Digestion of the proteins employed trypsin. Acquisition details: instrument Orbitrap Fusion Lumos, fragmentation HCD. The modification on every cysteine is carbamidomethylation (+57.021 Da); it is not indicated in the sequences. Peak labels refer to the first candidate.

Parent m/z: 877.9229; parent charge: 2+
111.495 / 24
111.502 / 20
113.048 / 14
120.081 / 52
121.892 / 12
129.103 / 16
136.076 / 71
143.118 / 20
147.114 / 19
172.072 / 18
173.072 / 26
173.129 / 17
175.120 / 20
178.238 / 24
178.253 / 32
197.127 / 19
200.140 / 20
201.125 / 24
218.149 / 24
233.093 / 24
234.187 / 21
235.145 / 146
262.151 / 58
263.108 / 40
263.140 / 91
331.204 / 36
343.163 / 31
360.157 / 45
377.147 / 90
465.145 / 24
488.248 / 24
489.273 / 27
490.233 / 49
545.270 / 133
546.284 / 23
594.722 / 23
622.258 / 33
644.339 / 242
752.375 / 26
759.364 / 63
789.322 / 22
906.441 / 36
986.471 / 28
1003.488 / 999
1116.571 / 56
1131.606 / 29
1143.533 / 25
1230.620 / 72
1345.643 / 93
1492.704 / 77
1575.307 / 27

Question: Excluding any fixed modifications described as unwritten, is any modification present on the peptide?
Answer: None.

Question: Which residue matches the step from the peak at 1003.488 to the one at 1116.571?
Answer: The step is 113.083; leucine or isoleucine (L/I) has residue mass 113.084 and matches it.

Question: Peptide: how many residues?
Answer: It has 15 residues.

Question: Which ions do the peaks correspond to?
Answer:
* 175.120 = y(1)+
* 262.151 = y(2)+
* 488.248 = y(4)+
* 545.270 = y(5)+
* 644.339 = y(6)+
* 759.364 = y(7)+
* 906.441 = y(8)+
* 1003.488 = y(9)+
* 1116.571 = y(10)+
* 1230.620 = y(11)+
* 1345.643 = y(12)+
* 1492.704 = y(13)+
* 263.140 = b(2)+
* 986.471 = y(9)-NH3+
* 622.258 = b(5)-NH3+
* 235.145 = a(2)+
* 343.163 = int. DNL
* 360.157 = int. PFD
* 377.147 = int. FDN
* 490.233 = int. FDNL
* 120.081 = immonium F
* 136.076 = immonium Y

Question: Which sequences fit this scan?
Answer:
1. YVFDNLPFDVGPESR (very strong, 99%)

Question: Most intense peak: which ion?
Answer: The ion at m/z 1003.488 is y(9)+, corresponding to the last 9 residues (PFDVGPESR), charge 1+.

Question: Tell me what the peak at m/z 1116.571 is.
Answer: At m/z 1116.571: y(10)+, corresponding to the last 10 residues (LPFDVGPESR), charge 1+.

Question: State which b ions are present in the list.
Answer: b2.

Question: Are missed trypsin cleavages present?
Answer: The peptide contains none.